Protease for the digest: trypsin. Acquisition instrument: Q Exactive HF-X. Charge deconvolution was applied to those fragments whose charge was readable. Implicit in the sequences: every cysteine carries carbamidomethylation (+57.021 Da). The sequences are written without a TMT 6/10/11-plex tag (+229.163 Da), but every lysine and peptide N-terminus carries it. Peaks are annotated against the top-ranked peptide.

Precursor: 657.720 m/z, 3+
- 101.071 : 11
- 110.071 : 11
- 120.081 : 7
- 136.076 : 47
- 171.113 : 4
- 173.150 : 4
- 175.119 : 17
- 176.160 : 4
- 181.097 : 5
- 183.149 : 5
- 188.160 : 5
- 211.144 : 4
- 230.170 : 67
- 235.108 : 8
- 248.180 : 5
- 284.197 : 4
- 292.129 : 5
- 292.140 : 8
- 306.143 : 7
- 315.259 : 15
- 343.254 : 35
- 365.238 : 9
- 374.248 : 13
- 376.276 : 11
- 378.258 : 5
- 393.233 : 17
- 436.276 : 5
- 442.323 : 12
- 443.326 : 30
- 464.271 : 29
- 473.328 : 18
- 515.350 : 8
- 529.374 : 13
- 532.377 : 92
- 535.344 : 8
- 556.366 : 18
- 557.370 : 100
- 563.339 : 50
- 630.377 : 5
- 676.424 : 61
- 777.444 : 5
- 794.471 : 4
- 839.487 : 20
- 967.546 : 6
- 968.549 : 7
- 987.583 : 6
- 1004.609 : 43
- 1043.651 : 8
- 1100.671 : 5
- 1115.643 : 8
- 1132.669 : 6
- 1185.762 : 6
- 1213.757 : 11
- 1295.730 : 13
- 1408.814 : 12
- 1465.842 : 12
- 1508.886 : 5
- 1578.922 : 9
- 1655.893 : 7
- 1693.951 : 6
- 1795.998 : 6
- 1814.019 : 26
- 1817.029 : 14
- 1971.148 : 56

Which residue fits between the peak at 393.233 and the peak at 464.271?
The difference is 71.038, which corresponds to alanine (A), residue mass 71.037.

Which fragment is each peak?
175.119 is y1, 532.377 is y2, 794.471 is y4, 1004.609 is y6, 1132.669 is y7, 1295.730 is y8, 1408.814 is y9, 1578.922 is y11, 393.233 is b1, 464.271 is b2, 563.339 is b3, 676.424 is b4, 839.487 is b5, 967.546 is b6, 515.350 is y2-NH3, 630.377 is y3-NH3, 777.444 is y4-NH3, 987.583 is y6-NH3, 1115.643 is y7-NH3, 365.238 is a1, 436.276 is a2, 535.344 is a3, 1971.148 is parent, 171.113 is internal AV, 183.149 is internal PL-CO, 211.144 is internal PL, 284.197 is internal AVL, 292.129 is internal YQ, 101.071 is imm. Q, 120.081 is imm. F, 136.076 is imm. Y, 230.170 is cleaved tag, 968.549 is b6 iso1

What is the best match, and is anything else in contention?
YAVLYQPLFDKR
Reliability: 99%
Also possible: none close